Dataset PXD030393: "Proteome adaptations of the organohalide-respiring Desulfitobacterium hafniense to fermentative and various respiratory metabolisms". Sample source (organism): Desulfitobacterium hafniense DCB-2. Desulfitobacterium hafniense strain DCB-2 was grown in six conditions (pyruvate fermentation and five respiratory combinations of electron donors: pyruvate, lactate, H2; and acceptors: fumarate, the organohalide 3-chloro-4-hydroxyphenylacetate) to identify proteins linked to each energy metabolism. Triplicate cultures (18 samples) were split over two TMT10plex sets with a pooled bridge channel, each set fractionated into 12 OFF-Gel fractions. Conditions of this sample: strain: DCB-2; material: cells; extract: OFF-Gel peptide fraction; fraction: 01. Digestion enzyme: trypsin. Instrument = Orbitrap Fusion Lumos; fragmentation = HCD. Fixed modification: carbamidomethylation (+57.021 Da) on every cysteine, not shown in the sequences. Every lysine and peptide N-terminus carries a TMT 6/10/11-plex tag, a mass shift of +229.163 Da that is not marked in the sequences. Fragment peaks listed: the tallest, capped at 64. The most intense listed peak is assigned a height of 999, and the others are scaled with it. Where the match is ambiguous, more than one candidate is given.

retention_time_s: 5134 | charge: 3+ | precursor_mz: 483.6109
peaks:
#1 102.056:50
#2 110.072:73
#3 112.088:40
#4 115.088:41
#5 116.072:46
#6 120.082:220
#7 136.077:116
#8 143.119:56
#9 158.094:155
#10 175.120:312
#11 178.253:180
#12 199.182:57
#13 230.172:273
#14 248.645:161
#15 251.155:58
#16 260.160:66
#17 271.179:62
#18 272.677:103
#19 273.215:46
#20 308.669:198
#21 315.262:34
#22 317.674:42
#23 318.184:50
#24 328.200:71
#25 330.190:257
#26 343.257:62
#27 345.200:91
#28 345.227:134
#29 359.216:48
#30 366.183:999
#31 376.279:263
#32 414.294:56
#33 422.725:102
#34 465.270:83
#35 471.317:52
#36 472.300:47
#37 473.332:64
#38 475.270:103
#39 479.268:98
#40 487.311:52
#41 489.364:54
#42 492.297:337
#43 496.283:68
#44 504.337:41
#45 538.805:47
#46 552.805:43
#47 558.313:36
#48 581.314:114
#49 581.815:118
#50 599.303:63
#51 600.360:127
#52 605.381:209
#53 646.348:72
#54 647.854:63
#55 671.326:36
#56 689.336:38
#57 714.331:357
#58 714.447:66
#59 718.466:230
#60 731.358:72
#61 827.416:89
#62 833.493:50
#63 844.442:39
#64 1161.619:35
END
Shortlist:
#1 DRDDIIFGLR [almost certain, 99%]
Modifications: only the fixed ones; Calculated monoisotopic mass: 1447.7986 Da; Cleavages seen: 9 of 9; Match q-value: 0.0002; Protein: Pyruvate kinase (Dhaf_2755, B8FWG8); Location: 173-182; Protein's organism: Desulfitobacterium hafniense; Neutral mass: 1447.811 Da
Peak assignments: 366.183 b4^2, 714.331 b4-NH3, 492.297 y4, 175.120 y1, 230.172 tag ion, 718.466 y6, 120.082 immonium F, 605.381 y5, 308.669 b3^2, 158.094 y1-NH3, 345.227 y3, 581.815 b8^2 13C, 581.314 b8^2, 475.270 y4-NH3, 422.725 b5^2, 479.268 b6^2, 345.200 b1, 827.416 b5-NH3, 731.358 b4, 328.200 y3-NH3, 599.303 b3-NH3, 271.179 y2-NH3, 251.155 b2^2, 833.493 y7, 318.184 internal-IFG, 552.805 b7^2, 112.088 immonium R-NH3, 844.442 b5, 1161.619 b8